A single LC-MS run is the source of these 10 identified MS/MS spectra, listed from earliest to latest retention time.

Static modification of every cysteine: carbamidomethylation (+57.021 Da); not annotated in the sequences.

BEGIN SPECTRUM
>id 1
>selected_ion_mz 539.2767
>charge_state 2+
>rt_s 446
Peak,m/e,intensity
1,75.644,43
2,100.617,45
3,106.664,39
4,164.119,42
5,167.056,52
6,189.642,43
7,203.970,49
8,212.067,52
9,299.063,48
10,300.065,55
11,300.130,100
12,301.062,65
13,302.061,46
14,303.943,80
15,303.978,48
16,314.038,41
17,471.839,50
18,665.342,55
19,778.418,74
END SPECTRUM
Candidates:
#1 NNAITM(ox)NKR (fairly high, 90%)
Annotated peaks:
665.342,y5
778.418,y6
300.130,b3
212.067,b2-17

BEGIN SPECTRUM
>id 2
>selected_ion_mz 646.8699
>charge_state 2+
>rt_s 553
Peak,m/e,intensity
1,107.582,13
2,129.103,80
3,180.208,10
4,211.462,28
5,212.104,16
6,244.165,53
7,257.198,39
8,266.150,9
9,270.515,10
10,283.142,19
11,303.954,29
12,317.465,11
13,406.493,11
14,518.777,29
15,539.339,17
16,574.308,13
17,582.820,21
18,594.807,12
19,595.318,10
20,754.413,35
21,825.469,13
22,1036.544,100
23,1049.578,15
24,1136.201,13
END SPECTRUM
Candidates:
#1 KKPNAPSGPATPK (fairly high, 90%)
Annotated peaks:
244.165,y2
754.413,y8
1036.544,y11
518.777,y11^2
582.820,y12^2
257.198,b2
1049.578,b11
129.103,y1-18
574.308,y12-17^2
212.104,internal PN
283.142,internal PNA

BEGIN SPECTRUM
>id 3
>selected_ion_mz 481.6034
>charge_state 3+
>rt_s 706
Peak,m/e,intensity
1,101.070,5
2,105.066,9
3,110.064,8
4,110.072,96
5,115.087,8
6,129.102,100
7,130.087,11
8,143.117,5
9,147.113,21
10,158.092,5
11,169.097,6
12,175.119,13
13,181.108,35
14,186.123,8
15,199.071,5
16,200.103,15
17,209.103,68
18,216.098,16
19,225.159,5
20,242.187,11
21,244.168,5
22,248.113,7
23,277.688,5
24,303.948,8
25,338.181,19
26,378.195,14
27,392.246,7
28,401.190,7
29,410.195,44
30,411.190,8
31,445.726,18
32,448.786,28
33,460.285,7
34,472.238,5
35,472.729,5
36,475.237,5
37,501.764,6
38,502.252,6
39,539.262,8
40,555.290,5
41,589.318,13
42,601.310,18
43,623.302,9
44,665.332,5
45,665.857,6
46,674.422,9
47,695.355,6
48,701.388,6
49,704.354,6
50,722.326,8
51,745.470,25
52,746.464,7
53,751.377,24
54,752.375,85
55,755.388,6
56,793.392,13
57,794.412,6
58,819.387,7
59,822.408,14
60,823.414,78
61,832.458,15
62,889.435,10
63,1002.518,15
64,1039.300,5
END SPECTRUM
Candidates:
#1 LKAQLGQDEGKQK (fairly high, 90%)
Annotated peaks:
147.113,y1
460.285,y4
704.354,y6
889.435,y8
1002.518,y9
501.764,y9^2
601.310,y11^2
242.187,b2
277.688,b5^2
129.102,y1-18
130.087,y1-17
225.159,b2-17
101.070,imm(Q)

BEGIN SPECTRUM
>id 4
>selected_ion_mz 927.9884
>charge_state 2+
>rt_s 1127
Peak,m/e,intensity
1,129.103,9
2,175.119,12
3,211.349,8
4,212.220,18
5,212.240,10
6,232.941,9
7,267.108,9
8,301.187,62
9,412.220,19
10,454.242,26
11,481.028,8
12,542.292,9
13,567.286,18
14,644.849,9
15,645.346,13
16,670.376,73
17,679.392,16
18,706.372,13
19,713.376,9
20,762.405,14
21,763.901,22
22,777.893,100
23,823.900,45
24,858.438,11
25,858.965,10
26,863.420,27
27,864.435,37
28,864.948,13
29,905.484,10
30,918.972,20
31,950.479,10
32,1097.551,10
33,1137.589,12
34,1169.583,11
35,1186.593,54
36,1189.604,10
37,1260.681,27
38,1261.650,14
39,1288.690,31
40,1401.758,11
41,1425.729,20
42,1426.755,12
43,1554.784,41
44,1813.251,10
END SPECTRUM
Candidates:
#1 RAPEPKPEFHVHEPGK (fairly high, 90%)
Annotated peaks:
301.187,y3
567.286,y5
950.479,y8
454.242,b4
679.392,b6
905.484,b8
1189.604,b10
1288.690,b11
644.849,b11^2
1425.729,b12
713.376,b12^2
1554.784,b13
777.893,b13^2
129.103,y1-18
412.220,y4-18
1260.681,a11
918.972,precursor-18^2
267.108,internal HE
645.346,b11^2 iso1

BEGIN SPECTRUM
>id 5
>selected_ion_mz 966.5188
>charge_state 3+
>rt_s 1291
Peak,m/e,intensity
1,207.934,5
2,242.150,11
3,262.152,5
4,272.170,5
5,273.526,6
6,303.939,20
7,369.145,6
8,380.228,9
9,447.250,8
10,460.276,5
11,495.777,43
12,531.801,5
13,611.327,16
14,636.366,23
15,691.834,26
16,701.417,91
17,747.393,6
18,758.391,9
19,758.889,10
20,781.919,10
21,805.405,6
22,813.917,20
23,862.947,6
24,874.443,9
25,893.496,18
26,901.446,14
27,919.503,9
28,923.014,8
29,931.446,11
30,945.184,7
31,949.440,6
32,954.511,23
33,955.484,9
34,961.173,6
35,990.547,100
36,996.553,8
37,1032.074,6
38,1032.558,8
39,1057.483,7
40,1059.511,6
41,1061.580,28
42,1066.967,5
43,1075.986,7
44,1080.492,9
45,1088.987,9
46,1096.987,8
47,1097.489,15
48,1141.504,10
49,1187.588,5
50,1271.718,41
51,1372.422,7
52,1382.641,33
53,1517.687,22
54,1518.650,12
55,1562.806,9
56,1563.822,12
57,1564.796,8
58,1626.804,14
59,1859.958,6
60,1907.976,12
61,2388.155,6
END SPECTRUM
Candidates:
#1 GTGKPSRPSKPTVAM(ox)DPIAPPGKPQNPR (fairly high, 90%)
Annotated peaks:
272.170,y2
611.327,y5
893.496,y8
447.250,y8^2
990.547,y9
495.777,y9^2
1061.580,y10
1271.718,y12
636.366,y12^2
996.553,b10
1626.804,b16
813.917,b16^2
1907.976,b19
954.511,b19^2
758.391,y14-18^2
758.889,y14-17^2
747.393,b15-18^2
805.405,b16-17^2
945.184,precursor-64^3
380.228,internal PPGK

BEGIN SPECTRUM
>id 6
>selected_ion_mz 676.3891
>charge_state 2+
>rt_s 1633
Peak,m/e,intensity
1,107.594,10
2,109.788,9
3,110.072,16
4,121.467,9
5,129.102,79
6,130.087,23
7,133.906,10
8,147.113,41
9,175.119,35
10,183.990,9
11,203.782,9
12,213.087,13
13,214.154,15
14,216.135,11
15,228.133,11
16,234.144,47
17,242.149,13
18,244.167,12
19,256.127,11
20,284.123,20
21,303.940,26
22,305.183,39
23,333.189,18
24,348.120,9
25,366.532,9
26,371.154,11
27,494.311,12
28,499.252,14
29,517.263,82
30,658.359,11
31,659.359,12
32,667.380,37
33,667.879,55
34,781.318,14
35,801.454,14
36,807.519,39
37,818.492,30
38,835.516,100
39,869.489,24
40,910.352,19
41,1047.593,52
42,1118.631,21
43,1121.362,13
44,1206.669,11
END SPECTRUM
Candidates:
#1 QLLRQPVPDASK (fairly high, 90%)
Annotated peaks:
147.113,y1
234.144,y2
305.183,y3
517.263,y5
242.149,b2
835.516,b7
1047.593,b9
1118.631,b10
129.102,y1-18
130.087,y1-17
216.135,y2-18
499.252,y5-18
494.311,b4-17
818.492,b7-17
214.154,a2
807.519,a7
667.380,precursor-18^2
667.879,precursor-17^2
213.087,internal PD
284.123,internal PDA
371.154,internal PDAS

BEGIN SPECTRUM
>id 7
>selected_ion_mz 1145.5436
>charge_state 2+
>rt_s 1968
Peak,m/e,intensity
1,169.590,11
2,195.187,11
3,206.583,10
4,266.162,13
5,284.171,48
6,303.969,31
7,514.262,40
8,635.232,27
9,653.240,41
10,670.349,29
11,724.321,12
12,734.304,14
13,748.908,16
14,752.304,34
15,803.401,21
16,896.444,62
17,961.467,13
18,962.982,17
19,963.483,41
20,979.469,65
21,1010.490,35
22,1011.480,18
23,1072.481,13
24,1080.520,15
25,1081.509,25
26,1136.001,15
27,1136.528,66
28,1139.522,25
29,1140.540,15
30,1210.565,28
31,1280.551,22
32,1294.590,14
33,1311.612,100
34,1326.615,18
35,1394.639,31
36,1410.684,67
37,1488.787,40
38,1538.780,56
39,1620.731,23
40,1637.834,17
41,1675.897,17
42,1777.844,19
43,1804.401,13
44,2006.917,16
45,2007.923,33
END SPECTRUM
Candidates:
#1 SYDTGEVKVTAENPEGVTEHK (high, 99%)
Annotated peaks:
284.171,y2
514.262,y4
670.349,y6
896.444,y8
1010.490,y9
1139.522,y10
1210.565,y11
1311.612,y12
1410.684,y13
1538.780,y14
1637.834,y15
962.982,y18^2
653.240,b6
752.304,b7
979.469,b9
1080.520,b10
1394.639,b13
1620.731,b15
2006.917,b19
1072.481,b20^2
266.162,y2-18
1294.590,y12-17
1011.480,y19-18^2
635.232,b6-18
734.304,b7-18
961.467,b9-18
1136.528,precursor-18^2
2007.923,b19 iso1

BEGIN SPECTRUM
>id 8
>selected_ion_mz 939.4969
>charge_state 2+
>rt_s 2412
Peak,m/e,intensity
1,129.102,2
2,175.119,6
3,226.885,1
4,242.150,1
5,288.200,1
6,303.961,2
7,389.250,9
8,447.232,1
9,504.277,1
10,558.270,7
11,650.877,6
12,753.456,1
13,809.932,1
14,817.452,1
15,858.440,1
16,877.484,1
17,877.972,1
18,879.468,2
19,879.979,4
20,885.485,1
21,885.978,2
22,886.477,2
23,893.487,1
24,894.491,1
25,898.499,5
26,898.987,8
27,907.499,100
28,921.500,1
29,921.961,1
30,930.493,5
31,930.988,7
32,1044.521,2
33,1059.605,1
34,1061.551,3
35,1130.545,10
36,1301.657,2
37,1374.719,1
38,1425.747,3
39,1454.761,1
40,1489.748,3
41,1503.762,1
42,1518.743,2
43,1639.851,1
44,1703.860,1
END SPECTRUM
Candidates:
#1 IM(ox)SVIKEWGTGRDTLR (fairly high, 90%)
Annotated peaks:
175.119,y1
288.200,y2
389.250,y3
504.277,y4
1061.551,y9
447.232,b4
817.452,b7
1374.719,b12
1489.748,b13
1703.860,b15
858.440,y8-17
1044.521,y9-17
1301.657,y11-17
1425.747,b13-64
907.499,precursor-64^2
930.493,precursor-18^2
930.988,precursor-17^2

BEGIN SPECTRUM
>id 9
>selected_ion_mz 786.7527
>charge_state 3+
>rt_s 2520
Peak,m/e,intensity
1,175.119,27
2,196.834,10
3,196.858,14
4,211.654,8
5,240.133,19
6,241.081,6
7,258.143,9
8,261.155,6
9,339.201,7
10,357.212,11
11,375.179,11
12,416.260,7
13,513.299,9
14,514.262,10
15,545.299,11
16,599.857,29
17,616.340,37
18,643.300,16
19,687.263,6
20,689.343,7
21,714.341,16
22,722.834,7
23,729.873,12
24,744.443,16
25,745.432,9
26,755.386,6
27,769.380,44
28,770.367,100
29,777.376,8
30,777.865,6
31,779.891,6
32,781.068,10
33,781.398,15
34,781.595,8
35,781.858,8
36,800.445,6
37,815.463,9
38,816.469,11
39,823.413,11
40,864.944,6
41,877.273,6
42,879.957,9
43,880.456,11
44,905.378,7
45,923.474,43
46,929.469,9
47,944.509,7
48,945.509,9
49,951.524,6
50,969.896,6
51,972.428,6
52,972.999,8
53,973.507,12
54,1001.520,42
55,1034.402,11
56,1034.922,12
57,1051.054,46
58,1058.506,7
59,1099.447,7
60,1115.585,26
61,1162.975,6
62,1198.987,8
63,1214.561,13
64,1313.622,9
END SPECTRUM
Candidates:
#1 KEVGVSISGSTVREEHFEVLR (high, 99%)
Annotated peaks:
175.119,y1
929.469,y7
1058.506,y8
779.891,y13^2
823.413,y14^2
879.957,y15^2
923.474,y16^2
972.999,y17^2
1001.520,y18^2
1051.054,y19^2
1115.585,y20^2
258.143,b2
357.212,b3
513.299,b5
800.445,b8
944.509,b10
240.133,b2-18
339.201,b3-18
781.068,precursor-17^3
514.262,internal VREE
781.398,precursor-17^3 iso1
880.456,y15^2 iso1
973.507,y17^2 iso1

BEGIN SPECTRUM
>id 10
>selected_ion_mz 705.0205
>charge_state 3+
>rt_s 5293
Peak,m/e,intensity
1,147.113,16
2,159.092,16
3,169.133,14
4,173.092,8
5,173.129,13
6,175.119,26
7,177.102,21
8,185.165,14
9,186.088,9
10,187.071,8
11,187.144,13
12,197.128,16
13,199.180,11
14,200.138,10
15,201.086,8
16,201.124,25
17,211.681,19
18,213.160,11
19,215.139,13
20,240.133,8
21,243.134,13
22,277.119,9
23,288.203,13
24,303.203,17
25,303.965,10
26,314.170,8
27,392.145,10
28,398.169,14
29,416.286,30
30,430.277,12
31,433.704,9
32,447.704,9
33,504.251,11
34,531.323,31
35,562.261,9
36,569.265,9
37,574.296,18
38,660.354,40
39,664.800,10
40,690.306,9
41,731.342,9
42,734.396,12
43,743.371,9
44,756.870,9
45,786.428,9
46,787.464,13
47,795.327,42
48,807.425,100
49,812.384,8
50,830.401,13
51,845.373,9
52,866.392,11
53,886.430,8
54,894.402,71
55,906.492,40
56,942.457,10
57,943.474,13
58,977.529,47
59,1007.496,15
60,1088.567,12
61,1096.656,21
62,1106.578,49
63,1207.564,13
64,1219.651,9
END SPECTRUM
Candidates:
#1 GFEKADM(ox)VIEAVFEDLGVK (high, 99%)
Annotated peaks:
147.113,y1
303.203,y3
416.286,y4
660.354,y6
807.425,y7
906.492,y8
977.529,y9
1106.578,y10
1219.651,y11
795.327,b7
398.169,b7^2
894.402,b8
447.704,b8^2
1007.496,b9
504.251,b9^2
1207.564,b11
1088.567,y10-18
830.401,b8-64
177.102,a2
173.092,internal EA-28
185.165,internal VI-28
187.071,internal AD
200.138,internal KA
201.086,internal EA
213.160,internal VI
215.139,internal IE-28
243.134,internal IE
277.119,internal FE
314.170,internal IEA
392.145,internal FED

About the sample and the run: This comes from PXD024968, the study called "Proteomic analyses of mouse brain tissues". The sample comes from Mus musculus. Cleaved with trypsin. Acquisition details: instrument Q Exactive HF, fragmentation HCD.